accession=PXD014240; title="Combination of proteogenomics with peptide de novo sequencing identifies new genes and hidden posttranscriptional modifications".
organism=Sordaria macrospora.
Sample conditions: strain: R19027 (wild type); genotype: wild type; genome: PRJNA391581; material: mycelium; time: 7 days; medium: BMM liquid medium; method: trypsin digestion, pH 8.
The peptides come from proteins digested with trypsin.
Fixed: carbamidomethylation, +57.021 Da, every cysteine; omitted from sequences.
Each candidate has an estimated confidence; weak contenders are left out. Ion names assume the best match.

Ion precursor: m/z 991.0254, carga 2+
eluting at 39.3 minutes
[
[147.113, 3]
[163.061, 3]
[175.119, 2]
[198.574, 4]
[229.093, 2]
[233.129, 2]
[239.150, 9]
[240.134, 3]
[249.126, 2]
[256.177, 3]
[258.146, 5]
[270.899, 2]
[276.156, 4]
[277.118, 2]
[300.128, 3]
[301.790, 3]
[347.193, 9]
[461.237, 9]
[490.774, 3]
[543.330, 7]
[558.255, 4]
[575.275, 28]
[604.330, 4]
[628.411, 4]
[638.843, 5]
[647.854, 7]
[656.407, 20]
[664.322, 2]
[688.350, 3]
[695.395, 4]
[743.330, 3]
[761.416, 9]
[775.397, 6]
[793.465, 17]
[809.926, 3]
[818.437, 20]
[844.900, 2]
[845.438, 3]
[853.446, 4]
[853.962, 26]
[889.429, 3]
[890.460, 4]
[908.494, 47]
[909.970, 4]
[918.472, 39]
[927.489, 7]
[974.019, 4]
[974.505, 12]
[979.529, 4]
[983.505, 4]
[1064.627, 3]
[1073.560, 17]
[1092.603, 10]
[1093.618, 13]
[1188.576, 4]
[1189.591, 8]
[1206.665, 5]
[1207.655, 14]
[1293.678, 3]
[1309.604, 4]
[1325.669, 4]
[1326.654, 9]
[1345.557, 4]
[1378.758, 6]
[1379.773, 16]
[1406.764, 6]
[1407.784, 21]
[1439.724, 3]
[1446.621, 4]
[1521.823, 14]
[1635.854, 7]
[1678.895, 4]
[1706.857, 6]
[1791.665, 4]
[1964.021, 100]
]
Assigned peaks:
147.113  y1 +K
276.156  y2 +E
347.193  y3 +A
461.237  y4 +N
575.275  y5 +N
688.350  y6 +I
775.397  y7 +S
889.429  y8 +N
1073.560  y10 +AL
1188.576  y11 +D
1325.669  y12 +H
256.177  b2 +VR
543.330  b5 +TSV
656.407  b6 +L
793.465  b7 +H
908.494  b8 +D
979.529  b9 +A
1092.603  b10 +L
1206.665  b11 +N
1293.678  b12 +S
1406.764  b13 +I
853.446  b16 2+ +NNA
258.146  y2-H2O
558.255  y5-NH3
239.150  b2-NH3
638.843  b12-NH3 2+
628.411  a6
300.128  internal-NNA
Proposed peptides:
#1 VRTSVLHDALNSINNAEK (secure, 99%)
Modified residues: none | Molecular formula: C83H141N27O29 | Calculated monoisotopic mass: 1980.0389 Da | Error: -1.3 ppm | Bonds covered: 14 of 17 | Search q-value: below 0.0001 | Protein: 40S ribosomal protein S22 (SMACR_02193, A0A8S8ZTY7) | Neutral mass: 1980.036 Da | Residues the ladder does not order: V1-R2, T3-V5